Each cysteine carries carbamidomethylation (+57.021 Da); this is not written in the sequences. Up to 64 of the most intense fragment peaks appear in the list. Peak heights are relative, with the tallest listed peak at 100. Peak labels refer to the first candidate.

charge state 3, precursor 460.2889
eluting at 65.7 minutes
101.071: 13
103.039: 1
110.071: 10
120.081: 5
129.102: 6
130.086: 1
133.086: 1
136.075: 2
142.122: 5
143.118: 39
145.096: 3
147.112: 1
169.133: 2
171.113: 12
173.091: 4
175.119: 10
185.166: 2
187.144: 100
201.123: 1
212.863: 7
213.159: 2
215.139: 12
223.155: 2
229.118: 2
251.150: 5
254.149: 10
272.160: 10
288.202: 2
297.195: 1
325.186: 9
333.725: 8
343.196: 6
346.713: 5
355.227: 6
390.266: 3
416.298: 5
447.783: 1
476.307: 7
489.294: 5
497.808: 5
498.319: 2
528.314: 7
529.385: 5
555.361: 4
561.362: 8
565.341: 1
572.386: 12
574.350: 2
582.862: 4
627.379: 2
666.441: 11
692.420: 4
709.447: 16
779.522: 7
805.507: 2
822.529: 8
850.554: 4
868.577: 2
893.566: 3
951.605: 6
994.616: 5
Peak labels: nothing assigned
Assignment: unidentified

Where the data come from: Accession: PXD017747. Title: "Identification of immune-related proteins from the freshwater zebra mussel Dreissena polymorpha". Sampled organism(s): Dreissena polymorpha. Proteolytic enzyme: trypsin. Data acquired on Q Exactive HF.